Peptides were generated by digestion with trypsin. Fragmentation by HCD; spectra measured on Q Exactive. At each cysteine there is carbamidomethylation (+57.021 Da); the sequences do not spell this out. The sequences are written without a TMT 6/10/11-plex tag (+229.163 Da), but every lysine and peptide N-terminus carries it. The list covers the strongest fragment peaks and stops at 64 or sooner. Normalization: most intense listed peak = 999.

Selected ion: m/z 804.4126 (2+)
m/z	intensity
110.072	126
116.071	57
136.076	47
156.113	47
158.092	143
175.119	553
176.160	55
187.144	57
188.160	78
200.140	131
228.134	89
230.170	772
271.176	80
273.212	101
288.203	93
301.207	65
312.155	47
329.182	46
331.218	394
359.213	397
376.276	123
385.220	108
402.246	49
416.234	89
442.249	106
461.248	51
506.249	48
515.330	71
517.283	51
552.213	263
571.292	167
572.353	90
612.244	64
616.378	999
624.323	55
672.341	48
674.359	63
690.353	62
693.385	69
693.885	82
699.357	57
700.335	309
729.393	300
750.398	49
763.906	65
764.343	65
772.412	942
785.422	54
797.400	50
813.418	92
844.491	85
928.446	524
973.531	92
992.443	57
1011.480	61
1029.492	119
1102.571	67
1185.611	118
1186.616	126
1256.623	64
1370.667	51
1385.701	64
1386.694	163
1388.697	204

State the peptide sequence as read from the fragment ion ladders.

With m/z 804.4126 and charge 2+, the precursor has a neutral mass of 1606.811 Da.

y series, reading in from the C-terminus, initial value water plus a proton (19.018):
y1 175.119: +156.101 = R
y2 288.203: +113.084 = L/I
y3 402.246: +114.043 = N
y4 515.330: +113.084 = L/I
y5 616.378: +101.048 = T
y7 844.491: +228.113 = possibly D + L/I, or E + V, or M + P (order not shown)
y8 973.531: +129.040 = E
y9 1102.571: +129.040 = E
Intact peptide (MH+) less the final y ion: 505.25 = possibly E + M(+15.99), after taking off the terminal +229.16 (order not shown)

b series (read from the N-terminus; start 1.007, a proton):
b1 359.213: +358.206 = E with the terminal +229.16
b2 506.249: +147.036 = M(+15.99)
b 992.443: +486.194 = residues left unassigned

Putting the steps together: EM[Oxidation]EE<gap 228.113>TLNLR. This is not a full sequence. Leu and Ile weigh the same, so both are written L.

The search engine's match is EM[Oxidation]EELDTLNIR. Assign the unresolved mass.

LD weighs 228.111, for the gap of 228.113.
Whole peptide: calculated 1606.808 Da, measured 1606.811.

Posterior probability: 0.99
Fragment matches:
ion	m/z
y1	175.119
y2	288.203
y3	402.246
y4	515.330
y5	616.378
y7	844.491
y8	973.531
y9	1102.571
b1	359.213
b2	506.249
b6	992.443
y1-NH3	158.092
y2-NH3	271.176
y3-NH3	385.220
y10-CH4SO	1185.611
b2-CH4SO	442.249
b3-CH4SO	571.292
b4-CH4SO	700.335
b5-CH4SO	813.418
b6-CH4SO	928.446
b7-CH4SO	1029.492
b9-CH4SO	1256.623
a1	331.218
precursor-CH4SO²⁺	772.412
TLN internal	329.182
intact tag	230.170
y10-CH4SO 13C	1186.616